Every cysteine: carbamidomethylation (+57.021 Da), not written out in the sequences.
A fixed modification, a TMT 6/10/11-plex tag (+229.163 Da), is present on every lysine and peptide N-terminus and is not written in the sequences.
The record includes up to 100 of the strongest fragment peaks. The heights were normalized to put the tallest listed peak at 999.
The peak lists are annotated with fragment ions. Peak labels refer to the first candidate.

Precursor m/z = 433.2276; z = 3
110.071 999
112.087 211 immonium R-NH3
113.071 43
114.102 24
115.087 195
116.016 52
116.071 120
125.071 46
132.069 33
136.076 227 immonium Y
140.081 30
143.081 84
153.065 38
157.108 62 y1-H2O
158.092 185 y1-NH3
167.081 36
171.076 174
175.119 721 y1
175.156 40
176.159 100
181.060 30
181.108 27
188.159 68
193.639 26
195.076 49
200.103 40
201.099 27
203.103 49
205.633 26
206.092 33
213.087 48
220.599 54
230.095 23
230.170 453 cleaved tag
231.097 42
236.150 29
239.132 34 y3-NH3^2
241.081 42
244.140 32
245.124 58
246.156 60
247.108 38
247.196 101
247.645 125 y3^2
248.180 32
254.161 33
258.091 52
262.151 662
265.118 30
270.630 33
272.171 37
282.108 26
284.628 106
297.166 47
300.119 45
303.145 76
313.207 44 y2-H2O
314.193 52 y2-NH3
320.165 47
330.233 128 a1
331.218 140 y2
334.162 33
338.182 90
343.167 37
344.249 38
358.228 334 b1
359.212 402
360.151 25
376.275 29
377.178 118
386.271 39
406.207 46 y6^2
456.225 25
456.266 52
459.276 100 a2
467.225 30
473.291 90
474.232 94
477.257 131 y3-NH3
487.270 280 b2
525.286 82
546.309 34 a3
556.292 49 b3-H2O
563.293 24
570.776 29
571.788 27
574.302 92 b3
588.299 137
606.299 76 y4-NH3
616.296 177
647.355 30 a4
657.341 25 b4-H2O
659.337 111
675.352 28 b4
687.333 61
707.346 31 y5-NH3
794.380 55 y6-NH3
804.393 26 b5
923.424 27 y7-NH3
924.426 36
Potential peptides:
1) QESTEYRR | 0.99
Formula: C51[13C]4H89N16[15N]O19 | Explained intensity: 39% | Source protein: Vimentin (VIM, P08670) | Residues: 314-321 | Precursor neutral mass: 1296.661 Da | Order taken from the database: none

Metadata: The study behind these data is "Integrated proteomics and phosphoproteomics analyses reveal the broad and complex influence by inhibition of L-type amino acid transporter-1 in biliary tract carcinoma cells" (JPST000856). The specimen is from Homo sapiens. Sample conditions: strain: KKU-213; material: biliary tract cancer cells; extract: whole proteome. The sample was digested using trypsin. The mass spectrometer used for acquisition was Q Exactive.